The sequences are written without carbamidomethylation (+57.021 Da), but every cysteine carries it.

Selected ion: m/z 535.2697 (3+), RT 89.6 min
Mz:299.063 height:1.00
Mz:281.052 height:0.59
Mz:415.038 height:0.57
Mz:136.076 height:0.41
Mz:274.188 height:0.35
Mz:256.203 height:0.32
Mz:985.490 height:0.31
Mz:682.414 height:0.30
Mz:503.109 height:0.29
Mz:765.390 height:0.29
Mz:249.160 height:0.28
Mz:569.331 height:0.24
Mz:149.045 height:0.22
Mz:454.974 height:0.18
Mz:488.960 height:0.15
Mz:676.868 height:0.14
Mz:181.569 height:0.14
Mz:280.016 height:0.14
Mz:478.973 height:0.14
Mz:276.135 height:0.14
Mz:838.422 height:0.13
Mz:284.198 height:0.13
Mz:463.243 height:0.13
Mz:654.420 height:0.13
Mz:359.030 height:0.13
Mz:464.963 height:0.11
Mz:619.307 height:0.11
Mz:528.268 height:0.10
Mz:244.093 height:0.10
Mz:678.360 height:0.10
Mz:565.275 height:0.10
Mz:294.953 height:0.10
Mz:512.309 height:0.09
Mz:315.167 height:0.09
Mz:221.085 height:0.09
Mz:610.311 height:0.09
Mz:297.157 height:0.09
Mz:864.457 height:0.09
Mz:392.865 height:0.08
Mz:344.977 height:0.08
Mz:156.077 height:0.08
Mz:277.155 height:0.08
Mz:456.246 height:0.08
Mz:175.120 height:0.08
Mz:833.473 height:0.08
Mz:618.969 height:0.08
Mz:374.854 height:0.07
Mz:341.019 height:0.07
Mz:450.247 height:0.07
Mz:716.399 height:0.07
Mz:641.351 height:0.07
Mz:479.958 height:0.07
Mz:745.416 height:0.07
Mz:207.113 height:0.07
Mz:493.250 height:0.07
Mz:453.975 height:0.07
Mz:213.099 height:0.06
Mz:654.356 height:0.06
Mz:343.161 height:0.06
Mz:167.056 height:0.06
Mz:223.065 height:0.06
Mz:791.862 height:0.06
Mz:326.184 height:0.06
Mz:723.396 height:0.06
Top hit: IYADGVFDLFHLGH 0.99
Molecular formula: C77H106N18O20 | Calculated monoisotopic mass: 1602.7831 Da | Error: +2.6 ppm | Backbone bonds with an ion: 9 of 13 | Protein's organism: Saccharomyces cerevisiae | Precursor neutral mass: 1602.787 Da | Specificity: one end was not made by the enzyme
Ions assigned: 136.08 [imm Y], 156.08 [y1], 213.10 [y2], 249.16 [a2], 277.16 [b2], 326.18 [y3], 463.24 [y4], 493.25 [y8++], 610.31 [y5], 619.31 [b6], 723.40 [y6], 838.42 [y7], 985.49 [y8]

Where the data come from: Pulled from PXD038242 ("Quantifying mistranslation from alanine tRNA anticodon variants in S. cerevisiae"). Sample origin: Saccharomyces cerevisiae. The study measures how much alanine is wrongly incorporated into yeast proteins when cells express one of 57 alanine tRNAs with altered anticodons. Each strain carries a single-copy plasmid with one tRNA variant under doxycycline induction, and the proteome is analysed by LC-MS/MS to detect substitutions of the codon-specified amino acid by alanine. Recorded for this sample: material: cells; medium: medium lacking leucine and uracil. Digestion was done with trypsin. Instrument = Orbitrap Eclipse; fragmentation = HCD.